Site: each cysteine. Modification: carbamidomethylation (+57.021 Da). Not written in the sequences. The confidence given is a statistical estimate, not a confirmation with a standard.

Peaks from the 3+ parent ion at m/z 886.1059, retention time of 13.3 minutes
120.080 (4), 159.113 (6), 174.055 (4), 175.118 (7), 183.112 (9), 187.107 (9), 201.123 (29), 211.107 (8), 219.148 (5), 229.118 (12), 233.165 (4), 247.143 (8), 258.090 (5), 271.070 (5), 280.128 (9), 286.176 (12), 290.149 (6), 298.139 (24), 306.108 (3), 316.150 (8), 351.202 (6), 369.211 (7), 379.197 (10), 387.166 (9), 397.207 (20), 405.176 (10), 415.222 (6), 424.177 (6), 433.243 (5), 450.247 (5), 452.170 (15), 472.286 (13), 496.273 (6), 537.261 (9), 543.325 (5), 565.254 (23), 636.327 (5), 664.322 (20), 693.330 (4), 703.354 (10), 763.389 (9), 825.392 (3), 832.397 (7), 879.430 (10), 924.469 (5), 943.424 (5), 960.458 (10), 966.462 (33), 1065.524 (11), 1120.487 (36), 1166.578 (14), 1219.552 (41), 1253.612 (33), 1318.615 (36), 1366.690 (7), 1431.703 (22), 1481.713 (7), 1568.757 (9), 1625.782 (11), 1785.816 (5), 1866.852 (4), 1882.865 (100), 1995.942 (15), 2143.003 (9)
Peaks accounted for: 120.08: immonium F | 159.11: VS-CO internal | 175.12: y1+ | 187.11: VS internal | 201.12: a2+ | 211.11: b2-H2O+ | 219.15: VF-CO internal | 229.12: b2+ | 247.14: VF internal | 258.09: PC internal | 286.18: VSV internal | 298.14: b3-H2O+ | 316.15: b3+ | 369.21: APSL internal | 397.21: b4-H2O+ | 415.22: b4+ | 433.24: SVVF internal | 452.17: PCGH internal | 472.29: y4+ | 496.27: b5-H2O+ | 543.33: y5+ | 565.25: PCGHL internal | 664.32: PCGHLV internal | 703.35: y6+ | 832.40: y7+ | 943.42: y8-NH3+ | 960.46: y8+ | 1120.49: y9+ | 1219.55: y10+ | 1318.62: y11+ | 1431.70: y12+ | 1568.76: y13+ | 1625.78: y14+ | 1785.82: y15+ | 1882.87: y16+ | 1995.94: y17+ | 2143.00: y18+
Sequences that fit:
1. EVSVVFIPCGHLVVCQECAPSLR | confident
Modified residues: only the fixed ones; Calculated mass: 2655.2971 Da; Order not shown by the fragments: E1-V2, P20-L22

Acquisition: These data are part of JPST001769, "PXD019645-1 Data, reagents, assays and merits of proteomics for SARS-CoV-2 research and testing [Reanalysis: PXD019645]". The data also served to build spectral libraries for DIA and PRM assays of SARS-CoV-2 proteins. The sample was digested using trypsin. The peptides were measured on Orbitrap Fusion Lumos.